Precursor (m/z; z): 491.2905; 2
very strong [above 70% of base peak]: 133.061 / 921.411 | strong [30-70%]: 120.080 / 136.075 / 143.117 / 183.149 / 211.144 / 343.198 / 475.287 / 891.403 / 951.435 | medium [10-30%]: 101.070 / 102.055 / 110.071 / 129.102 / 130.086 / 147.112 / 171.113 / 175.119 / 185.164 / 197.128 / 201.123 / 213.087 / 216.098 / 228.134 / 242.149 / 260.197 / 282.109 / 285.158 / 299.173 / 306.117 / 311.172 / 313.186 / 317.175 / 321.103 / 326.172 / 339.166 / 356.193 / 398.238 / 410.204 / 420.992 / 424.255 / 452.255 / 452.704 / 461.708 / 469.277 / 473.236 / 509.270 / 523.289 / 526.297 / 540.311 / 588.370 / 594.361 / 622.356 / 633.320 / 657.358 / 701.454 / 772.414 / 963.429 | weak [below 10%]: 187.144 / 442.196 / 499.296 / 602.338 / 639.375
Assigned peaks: y1 133.061 | a2 143.117 | b2 171.113 | y2-H2O 228.134 | b3 242.149 | VAN internal 285.158 | ANL internal 299.173 | y3-NH3 326.172 | b4-NH3 339.166 | y3 343.198 | b4 356.193 | VANL internal 398.238 | b5-NH3 452.255 | b5 469.277 | b6-NH3 509.270 | b6 526.297 | b7-NH3 622.356 | b7 639.375
Shortlist:
1) AVANLGLPIN - very strong, 99%
Mods: none | Elemental formula: C44H76N12O13 | Precursor mass error: +1.0 ppm | Intensity explained: 30% | Cleavages seen: 7 of 9 | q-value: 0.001 | Order not fixed by the main ion series: A1-V2, P8-I9

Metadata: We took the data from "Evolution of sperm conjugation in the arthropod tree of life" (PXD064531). Conditions of this sample: organism: Cuerna striata; material: spermatostyles (pooled from several males); extract: SDS-PAGE gel slice, in-gel tryptic digest; fraction: gel slice 2. The digesting enzyme was trypsin. For these measurements the instrument was Orbitrap Fusion Lumos.